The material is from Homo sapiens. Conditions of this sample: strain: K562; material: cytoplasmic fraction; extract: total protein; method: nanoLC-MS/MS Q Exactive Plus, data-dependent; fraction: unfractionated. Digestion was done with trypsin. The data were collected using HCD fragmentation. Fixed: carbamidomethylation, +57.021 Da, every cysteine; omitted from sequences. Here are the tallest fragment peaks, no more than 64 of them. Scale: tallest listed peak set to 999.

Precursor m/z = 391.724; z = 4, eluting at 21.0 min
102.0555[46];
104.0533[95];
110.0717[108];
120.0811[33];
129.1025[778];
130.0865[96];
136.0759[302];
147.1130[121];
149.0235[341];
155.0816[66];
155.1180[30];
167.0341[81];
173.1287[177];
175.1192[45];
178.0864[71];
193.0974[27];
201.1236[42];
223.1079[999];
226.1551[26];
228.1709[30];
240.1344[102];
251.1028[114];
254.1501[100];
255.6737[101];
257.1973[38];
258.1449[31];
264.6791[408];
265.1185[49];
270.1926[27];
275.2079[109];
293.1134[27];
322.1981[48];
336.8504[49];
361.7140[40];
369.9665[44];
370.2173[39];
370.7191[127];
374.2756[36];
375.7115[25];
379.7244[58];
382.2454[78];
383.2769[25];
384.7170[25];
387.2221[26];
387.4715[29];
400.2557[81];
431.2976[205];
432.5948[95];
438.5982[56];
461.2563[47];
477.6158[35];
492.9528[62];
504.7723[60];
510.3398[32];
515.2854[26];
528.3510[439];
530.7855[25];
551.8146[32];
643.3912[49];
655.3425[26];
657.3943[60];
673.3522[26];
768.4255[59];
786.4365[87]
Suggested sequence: SYEKEKASLPGVKK 99%
Modifications: none | Molecular formula: C70H118N18O22 | Calculated mass: 1562.8668 Da | Matched intensity: 71% | Bond coverage: 8 of 13 | Protein: Elongation factor 1-beta (EEF1B2, P24534) | Protein positions: 61-74 | Species: Homo sapiens | Observed mass: 1562.867 Da
Peak labels:
immonium E 102.0555
y1-18 129.1025
y1-17 130.0865
immonium Y 136.0759
y1 147.1130
int(PG) 155.0816
int(SL-28) 173.1287
int(SL) 201.1236
a2 223.1079
int(VK) 228.1709
int(EK-18) 240.1344
b2 251.1028
int(PGV) 254.1501
y2-18 257.1973
int(EK) 258.1449
y5^2 264.6791
int(YE-28) 265.1185
y2 275.2079
int(YE) 293.1134
y13^4 369.9665
y13^4 iso1 370.2173
y3 374.2756
int(PGVK) 382.2454
prec-18^4 387.2221
prec-17^4 387.4715
y8^2 400.2557
y4 431.2976
y12^3 438.5982
y13^3 492.9528
int(EKEK) 515.2854
y5 528.3510
y12^2 657.3943